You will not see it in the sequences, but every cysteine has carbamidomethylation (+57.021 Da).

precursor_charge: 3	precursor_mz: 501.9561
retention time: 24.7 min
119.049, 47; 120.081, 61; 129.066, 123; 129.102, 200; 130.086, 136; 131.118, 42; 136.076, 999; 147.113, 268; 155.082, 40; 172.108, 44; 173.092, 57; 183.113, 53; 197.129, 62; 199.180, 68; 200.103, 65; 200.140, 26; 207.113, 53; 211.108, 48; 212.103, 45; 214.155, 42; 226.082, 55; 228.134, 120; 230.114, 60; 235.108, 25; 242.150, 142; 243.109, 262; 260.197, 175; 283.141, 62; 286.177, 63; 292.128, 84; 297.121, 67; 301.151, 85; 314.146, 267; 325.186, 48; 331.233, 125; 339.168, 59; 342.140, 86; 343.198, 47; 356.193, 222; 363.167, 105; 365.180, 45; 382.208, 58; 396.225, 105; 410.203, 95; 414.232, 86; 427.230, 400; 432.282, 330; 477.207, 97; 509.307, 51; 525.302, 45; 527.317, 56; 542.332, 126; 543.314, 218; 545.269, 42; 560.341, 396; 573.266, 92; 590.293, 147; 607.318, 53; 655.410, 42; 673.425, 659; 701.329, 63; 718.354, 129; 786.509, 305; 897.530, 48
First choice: LNQAYQILQTALK (fairly confident); INQAYQILQTALK (doubtful)
Mass alone cannot separate the I and L versions.
Modifications: none | Theoretical neutral mass: 1502.8457 Da | Explained intensity: 86% | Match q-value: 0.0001 | Stretches of unproven order: L1-N2
Fragment ions for the leading candidate:
ion	m/z
y1	147.113
y2	260.197
y3	331.233
y4	432.282
y5	560.341
y6	673.425
y7	786.509
b2	228.134
b3	356.193
b4	427.230
b5	590.293
b6	718.354
y1-H2O	129.102
y1-NH3	130.086
y5-H2O	542.332
y5-NH3	543.314
y6-H2O	655.410
b2-NH3	211.108
b3-NH3	339.168
b4-NH3	410.203
b5-NH3	573.266
b6-NH3	701.329
a2	200.140
internal TA-H2O	155.082
internal QA-CO	172.108
internal TA	173.092
internal QA	200.103
internal AY-CO	207.113
internal QT-H2O	212.103
internal QI-CO	214.155
internal QT	230.114
internal AY	235.108
internal QI	242.150
internal NQ	243.109
internal QTA-H2O	283.141
internal TAL	286.177
internal YQ	292.128
internal QTA	301.151
internal NQA	314.146
internal LQT-H2O	325.186
internal LQT	343.198
internal QAY	363.167
internal LQTA	414.232
internal NQAY	477.207
imm(Y)	136.076

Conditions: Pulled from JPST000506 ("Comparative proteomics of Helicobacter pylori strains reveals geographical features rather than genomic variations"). Recorded for this sample: organism: Helicobacter pylori. The digesting enzyme was trypsin.